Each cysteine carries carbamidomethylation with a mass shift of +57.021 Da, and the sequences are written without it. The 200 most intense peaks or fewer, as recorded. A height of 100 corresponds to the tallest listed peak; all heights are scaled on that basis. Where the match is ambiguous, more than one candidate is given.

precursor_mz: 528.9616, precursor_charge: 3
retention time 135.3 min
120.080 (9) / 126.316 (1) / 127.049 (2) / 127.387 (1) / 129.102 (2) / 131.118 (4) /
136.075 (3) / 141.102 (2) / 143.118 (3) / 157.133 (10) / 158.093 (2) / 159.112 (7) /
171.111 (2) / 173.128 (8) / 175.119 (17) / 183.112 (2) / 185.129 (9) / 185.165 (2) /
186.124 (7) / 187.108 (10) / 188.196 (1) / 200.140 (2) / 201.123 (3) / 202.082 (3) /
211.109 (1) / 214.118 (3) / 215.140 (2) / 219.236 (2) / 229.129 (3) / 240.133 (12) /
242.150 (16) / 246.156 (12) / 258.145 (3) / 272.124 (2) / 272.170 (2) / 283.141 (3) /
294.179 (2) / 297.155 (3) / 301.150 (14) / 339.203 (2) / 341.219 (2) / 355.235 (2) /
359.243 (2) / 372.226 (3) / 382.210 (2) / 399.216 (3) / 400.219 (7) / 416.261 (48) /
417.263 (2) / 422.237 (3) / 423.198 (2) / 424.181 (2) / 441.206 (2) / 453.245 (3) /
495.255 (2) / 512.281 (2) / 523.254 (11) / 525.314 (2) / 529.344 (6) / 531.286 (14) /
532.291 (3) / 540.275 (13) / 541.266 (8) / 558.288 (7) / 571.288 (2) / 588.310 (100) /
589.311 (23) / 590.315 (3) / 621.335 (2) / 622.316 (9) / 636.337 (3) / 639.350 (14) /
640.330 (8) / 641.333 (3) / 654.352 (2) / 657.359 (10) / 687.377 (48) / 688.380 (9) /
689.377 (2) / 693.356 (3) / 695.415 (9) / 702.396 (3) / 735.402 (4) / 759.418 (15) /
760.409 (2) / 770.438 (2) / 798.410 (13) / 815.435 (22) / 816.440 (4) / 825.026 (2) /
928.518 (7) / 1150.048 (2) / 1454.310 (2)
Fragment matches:
143.12,int. GI-28
157.13,int. IA-28
158.09,y1-17
159.11,a2
171.11,int. GI
173.13,int. TV-28
175.12,y1
183.11,int. TV-18
185.13,int. IA
186.12,int. NV-28
187.11,b2
201.12,int. TV
202.08,int. SN
214.12,int. NV
229.13,y2-17
240.13,int. VGT-18
242.15,int. LQ
246.16,y2
258.15,int. VGT
272.12,int. VGD
283.14,b3-18
301.15,b3
341.22,int. VLQ
359.24,y3
372.23,a4
382.21,b4-18
399.22,y8-18^2
400.22,b4
416.26,y4
417.26,y4+i
531.29,y5
532.29,y5+i
540.28,b6-18
541.27,b6-17
558.29,b6
571.29,y6-17
588.31,y6
589.31,y6+i
590.32,y6+2i
639.35,b7-18
640.33,b7-17
641.33,b7-17+i
657.36,b7
687.38,y7
688.38,y7+i
770.44,b8
798.41,y8-17
815.44,y8
816.44,y8+i
928.52,y9
Putative peptide: VSNVGTVLQVGDGIAR
Confidence: 99%
Monoisotopic mass: 1583.8631 Da
Cleavages seen: 13 of 15
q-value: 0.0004
Order not fixed by the main ion series: V1-S2, G5-T6

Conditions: The material is from Phormidium sp. OSCR. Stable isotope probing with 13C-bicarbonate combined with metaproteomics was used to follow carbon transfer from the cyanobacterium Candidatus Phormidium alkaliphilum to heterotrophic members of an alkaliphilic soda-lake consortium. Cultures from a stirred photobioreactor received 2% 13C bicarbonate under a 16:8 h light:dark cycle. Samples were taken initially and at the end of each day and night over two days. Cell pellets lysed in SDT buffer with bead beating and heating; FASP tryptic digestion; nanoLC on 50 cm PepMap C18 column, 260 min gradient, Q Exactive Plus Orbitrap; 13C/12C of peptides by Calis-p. Experimental condition: material: cell pellet; treatment: 13C-bicarbonate (2% 13C); setting: stirred photobioreactor, 16:8 h light:dark. Digestion was done with trypsin. Fragmentation was carried out by HCD.